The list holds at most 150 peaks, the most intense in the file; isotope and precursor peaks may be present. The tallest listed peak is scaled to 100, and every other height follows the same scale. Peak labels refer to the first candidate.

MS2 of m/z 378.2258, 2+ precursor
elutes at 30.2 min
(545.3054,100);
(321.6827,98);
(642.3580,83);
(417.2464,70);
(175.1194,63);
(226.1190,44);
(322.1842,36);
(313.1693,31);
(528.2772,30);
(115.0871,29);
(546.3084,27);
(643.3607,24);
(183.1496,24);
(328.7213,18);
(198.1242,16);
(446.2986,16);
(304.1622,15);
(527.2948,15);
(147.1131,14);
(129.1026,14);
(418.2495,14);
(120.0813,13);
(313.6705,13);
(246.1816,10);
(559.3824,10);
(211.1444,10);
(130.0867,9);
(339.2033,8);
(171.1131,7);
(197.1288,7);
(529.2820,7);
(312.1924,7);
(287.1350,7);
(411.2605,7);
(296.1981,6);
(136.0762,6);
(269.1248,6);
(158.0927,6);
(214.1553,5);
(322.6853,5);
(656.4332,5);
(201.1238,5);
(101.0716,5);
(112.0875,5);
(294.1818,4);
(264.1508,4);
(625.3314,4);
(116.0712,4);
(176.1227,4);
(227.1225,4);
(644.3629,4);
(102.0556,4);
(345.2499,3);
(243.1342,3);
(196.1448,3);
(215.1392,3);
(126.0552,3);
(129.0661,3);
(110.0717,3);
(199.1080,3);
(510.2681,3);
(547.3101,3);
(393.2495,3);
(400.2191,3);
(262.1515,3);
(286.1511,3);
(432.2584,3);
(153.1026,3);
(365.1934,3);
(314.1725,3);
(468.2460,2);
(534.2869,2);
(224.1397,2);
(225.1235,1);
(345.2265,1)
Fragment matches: [(101.0716, "int(GA-CO)"), (129.0661, "int(GA)"), (129.1026, "y1-H2O"), (130.0867, "y1-NH3"), (147.1131, "y1"), (183.1496, "a2"), (211.1444, "b2"), (226.1190, "int(PGA)"), (227.1225, "int(PGA) isotope"), (246.1816, "y2"), (313.1693, "y7-NH3^2+"), (313.6705, "y7-NH3^2+ isotope"), (314.1725, "y7-NH3^2+ 2nd isotope"), (321.6827, "y7^2+"), (322.1842, "y7^2+ isotope"), (322.6853, "y7^2+ 2nd isotope"), (339.2033, "b4"), (400.2191, "y4-NH3"), (417.2464, "y4"), (418.2495, "y4 isotope"), (510.2681, "b6"), (528.2772, "y6-NH3"), (529.2820, "y6-NH3 isotope"), (545.3054, "y6"), (546.3084, "y6 isotope"), (547.3101, "y6 2nd isotope"), (625.3314, "y7-NH3"), (642.3580, "y7"), (643.3607, "y7 isotope"), (644.3629, "y7 2nd isotope")]
Rank 1: LPGANGVK (likely); alternatively PLQGNVK (unlikely)
More than one sequence is compatible with the scan.
Observed mass: 754.437 Da

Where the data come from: The sample is from Equus caballus. The sample: material: synovial fluid; extract: ProteoMiner depleted. The proteins were cleaved with trypsin. MS instrument: Q Exactive.